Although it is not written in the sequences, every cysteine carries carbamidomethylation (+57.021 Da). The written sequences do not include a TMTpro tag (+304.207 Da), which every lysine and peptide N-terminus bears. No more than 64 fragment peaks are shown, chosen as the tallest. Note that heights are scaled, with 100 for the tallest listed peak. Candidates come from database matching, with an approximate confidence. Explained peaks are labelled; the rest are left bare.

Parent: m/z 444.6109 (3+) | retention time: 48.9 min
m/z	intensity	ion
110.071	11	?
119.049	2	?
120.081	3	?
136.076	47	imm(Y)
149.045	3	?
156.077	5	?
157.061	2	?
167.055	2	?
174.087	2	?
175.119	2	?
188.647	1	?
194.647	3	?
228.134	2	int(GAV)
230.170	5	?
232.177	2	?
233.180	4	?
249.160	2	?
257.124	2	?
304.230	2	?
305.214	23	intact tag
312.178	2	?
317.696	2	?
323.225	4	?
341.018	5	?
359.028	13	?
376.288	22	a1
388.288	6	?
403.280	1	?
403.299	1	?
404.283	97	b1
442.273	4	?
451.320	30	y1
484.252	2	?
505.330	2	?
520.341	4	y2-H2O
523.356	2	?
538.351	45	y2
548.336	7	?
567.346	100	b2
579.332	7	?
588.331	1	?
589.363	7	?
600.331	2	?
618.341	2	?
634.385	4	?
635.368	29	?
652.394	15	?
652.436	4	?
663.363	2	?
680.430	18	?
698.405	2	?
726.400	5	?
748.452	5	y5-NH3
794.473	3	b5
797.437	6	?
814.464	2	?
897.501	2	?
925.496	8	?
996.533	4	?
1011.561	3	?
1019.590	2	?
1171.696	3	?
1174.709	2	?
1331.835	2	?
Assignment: VYGAVSK 0.85
Formula: C49[13C]14H104N10[15N]4O16 | Mass error: +0.2 ppm | Protein: RAR-related orphan receptor alpha (Predicted) (Rora_predicted, A6KEW9)

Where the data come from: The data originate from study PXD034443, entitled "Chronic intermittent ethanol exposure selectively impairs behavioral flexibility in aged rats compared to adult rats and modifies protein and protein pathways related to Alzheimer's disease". Sample source (organism): Rattus norvegicus. Sample details: material: hippocampus; time: aged (70 weeks old at start); tmt mix: ethanol gavage and water gavage rats; fraction: 16. Protein cleavage by trypsin. Spectra were acquired on Q Exactive HF.